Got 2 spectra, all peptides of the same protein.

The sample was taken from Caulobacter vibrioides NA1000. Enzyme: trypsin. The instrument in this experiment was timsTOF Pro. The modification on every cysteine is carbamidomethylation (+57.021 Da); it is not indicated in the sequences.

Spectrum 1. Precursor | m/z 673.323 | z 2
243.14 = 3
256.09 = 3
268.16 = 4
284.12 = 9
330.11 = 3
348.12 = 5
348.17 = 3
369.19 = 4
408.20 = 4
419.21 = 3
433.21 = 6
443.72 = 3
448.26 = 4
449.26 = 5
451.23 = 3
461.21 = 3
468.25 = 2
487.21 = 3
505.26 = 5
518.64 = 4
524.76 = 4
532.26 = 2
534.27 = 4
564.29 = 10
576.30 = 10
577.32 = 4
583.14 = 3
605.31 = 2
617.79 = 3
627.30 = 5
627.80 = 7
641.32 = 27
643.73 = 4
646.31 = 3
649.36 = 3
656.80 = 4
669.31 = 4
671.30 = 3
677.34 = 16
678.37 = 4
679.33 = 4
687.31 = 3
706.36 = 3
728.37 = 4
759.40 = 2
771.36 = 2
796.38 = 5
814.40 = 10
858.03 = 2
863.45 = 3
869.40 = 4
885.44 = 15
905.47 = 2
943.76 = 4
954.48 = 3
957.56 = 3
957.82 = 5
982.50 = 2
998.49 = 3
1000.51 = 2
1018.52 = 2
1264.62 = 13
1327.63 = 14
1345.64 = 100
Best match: M[Oxidation]AELAHTALGCR
Certainty: 99%
Also possible: -
Assigned peaks:
505.26  y4
576.30  y5
677.34  y6
814.40  y7
885.44  y8
564.29  y10++
348.12  b3
461.21  b4
669.31  b6
954.48  b9
796.38  y7-H2O
284.12  b3-CH4SO
330.11  b3-H2O
468.25  b5-CH4SO
605.31  b6-CH4SO
433.21  a4
641.32  precursor-CH4SO++
1345.64  precursor
451.23  internal ELAH

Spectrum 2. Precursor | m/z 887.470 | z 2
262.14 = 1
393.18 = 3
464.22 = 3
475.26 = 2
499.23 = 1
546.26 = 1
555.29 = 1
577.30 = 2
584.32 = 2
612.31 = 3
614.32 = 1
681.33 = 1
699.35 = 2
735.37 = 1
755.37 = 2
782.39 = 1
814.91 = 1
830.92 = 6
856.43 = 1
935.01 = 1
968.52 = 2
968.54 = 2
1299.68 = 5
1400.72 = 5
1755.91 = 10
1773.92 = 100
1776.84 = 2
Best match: LPYTHSGVLASALAMDK
Certainty: 99%
Also possible: -
Assigned peaks:
262.14  y2
393.18  y3
464.22  y4
577.30  y5
735.37  y7
1299.68  y13
1400.72  y14
782.39  y15++
830.92  y16++
475.26  b4
612.31  b5
699.35  b6
968.52  b9
681.33  b6-H2O
1773.92  precursor
499.23  internal PYTH

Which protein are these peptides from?
D-alanine--D-alanine ligase (ddl, Q9A5A9).

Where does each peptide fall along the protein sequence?
LPYTHSGVLASALAMDK (92-108), MAELAHTALGCR (248-259).

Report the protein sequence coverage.
The covered part amounts to 29 of 324 residues (9%).